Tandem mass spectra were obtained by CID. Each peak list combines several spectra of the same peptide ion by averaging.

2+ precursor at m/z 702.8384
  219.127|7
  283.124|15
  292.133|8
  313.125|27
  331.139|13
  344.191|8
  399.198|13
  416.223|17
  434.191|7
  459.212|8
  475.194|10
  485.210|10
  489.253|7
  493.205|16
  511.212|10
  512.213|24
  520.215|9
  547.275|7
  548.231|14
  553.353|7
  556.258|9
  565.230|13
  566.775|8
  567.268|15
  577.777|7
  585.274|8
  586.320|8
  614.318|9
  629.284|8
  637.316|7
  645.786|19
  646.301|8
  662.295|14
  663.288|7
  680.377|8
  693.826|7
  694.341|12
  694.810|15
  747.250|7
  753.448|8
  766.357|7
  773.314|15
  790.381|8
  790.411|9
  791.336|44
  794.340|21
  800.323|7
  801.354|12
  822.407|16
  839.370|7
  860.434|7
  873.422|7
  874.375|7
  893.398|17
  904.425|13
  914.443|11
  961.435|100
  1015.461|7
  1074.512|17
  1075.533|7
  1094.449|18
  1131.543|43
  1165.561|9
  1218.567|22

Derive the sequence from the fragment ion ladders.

Given a precursor m/z of 702.8384 and a charge of 2+, the neutral mass equals 1403.662 Da.

The y series goes from the C-terminus, and its starting value is water plus a proton (19.018):
y? 547.275: +528.257 = a gap, left open
y? 662.295: +115.020 = D
y? 791.336: +129.041 = E
y? 904.425: +113.089 = L/I
y? 961.435: +57.010 = G
y? 1074.512: +113.077 = L/I
y? 1131.543: +57.031 = G
y? 1218.567: +87.024 = S
From the final y ion to the whole peptide (MH+): 186.10 = W

b series read N-terminus first; origin at a proton (1.007):
b? 331.139: +330.132 = a gap, left open
b? 614.318: +283.179 = a gap, left open

These steps get as far as WSGLGLED{528.257}, leaving the gaps open. I and L are not distinguished.

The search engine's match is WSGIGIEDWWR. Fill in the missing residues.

The gap of 528.257 is WWR, calculated 528.260.
Peptide mass: 1403.662 Da (calculated).

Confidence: firm
Assigned peaks: 313.125 b3-H2O, 331.139 b3, 547.275 y3, 586.320 a6, 614.318 b6, 662.295 y4, 663.288 y4 isotope, 693.826 parent-H2O 2+, 773.314 y5-H2O, 791.336 y5, 904.425 y6, 961.435 y7, 1074.512 y8, 1075.533 y8 isotope, 1131.543 y9, 1218.567 y10